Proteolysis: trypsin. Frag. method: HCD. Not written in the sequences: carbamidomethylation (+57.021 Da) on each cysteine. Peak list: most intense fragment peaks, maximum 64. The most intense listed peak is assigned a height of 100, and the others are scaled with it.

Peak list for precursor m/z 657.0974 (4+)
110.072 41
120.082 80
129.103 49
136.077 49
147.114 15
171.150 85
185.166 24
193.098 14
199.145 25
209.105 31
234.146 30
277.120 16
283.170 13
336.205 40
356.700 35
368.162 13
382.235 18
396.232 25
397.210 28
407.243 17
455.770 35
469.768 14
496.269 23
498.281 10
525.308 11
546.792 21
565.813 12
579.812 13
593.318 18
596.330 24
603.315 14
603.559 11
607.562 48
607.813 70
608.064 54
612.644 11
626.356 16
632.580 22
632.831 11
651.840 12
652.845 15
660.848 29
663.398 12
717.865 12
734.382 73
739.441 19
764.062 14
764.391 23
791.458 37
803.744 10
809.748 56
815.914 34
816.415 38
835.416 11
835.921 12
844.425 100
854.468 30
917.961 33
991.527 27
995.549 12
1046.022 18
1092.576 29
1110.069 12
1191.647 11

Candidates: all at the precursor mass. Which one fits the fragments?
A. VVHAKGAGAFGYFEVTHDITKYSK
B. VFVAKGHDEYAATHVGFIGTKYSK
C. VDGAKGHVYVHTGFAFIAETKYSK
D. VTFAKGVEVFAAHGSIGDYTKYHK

A, peptide VVHAKGAGAFGYFEVTHDITKYSK. The number of matched b and y ions is 33 for A, 6 for B, 8 for C and 1 for D.

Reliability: 99%
Assignments:
imm(H) 110.072
imm(F) 120.082
y1-H2O 129.103
imm(Y) 136.077
y1 147.114
a2 171.150
b2 199.145
internal HA 209.105
y2 234.146
internal FE 277.120
b3 336.205
internal FGY 368.162
b9^2 396.232
y3 397.210
b4 407.243
b10^2 469.768
y8^2 496.269
b11^2 498.281
y4 525.308
y9^2 546.792
b12^2 579.812
y10^2 596.330
y22^4 607.562
y22^4 M+1 607.813
y22^4 M+2 608.064
y5 626.356
y11-H2O^2 651.840
parent-NH3^4 652.845
y11^2 660.848
b7 663.398
b14^2 717.865
y12^2 734.382
y6 739.441
y21^3 764.062
y21^3 M+1 764.391
b9 791.458
y22^3 809.748
y13^2 815.914
y13^2 M+1 816.415
y14-H2O^2 835.416
y14-NH3^2 835.921
y14^2 844.425
y7 854.468
y15^2 917.961
y8 991.527
b11 995.549
y19^2 1046.022
y9 1092.576
y20^2 1110.069
y10 1191.647